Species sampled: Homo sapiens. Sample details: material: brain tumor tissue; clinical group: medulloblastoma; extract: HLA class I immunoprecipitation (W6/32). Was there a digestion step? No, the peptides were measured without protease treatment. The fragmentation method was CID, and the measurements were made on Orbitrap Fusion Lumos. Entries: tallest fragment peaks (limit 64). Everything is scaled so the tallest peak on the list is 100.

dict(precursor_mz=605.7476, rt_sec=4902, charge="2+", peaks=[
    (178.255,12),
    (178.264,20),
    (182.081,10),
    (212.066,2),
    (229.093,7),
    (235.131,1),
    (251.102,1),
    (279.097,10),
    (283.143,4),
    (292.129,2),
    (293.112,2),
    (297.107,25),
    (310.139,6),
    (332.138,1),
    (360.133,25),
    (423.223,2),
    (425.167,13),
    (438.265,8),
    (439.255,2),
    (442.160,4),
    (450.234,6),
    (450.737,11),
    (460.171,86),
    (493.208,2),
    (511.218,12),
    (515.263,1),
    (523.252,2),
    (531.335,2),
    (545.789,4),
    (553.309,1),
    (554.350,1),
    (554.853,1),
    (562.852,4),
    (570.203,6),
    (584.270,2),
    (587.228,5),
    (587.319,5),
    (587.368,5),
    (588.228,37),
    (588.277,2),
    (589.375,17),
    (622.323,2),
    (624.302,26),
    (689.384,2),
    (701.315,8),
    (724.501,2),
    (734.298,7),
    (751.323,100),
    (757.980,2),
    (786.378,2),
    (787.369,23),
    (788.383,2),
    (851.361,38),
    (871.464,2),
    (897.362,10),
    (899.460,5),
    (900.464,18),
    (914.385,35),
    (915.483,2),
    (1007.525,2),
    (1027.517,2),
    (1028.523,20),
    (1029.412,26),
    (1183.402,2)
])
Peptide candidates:
1. NNMPFFYDY (99%)
Mods: none
Chemical formula: C58H71N11O16S
Error: +0.5 ppm
Intensity explained: 56%
Protein: Probable E3 ubiquitin-protein ligase HECTD4 (HECTD4, Q9Y4D8)
Protein's organism: Homo sapiens
Residues whose order the peaks leave open: P4-F6
Annotation: 751.323: b6, 460.171: y3, 851.361: y6, 914.385: b7, 1029.412: b8, 360.133: b3, 297.107: y2, 279.097: y2-18, 897.362: b7-17, 182.081: y1, 734.298: b6-17, 229.093: b2, 587.228: b5-17, 442.160: y3-18, 212.066: b2-17, 332.138: a3
Likely interfering peptide: SFFEIYNEY (2+, m/z 606.27): 425.167: y3, 511.218: b4, 588.228: y4, 624.302: b5, 701.315: y5, 787.369: b6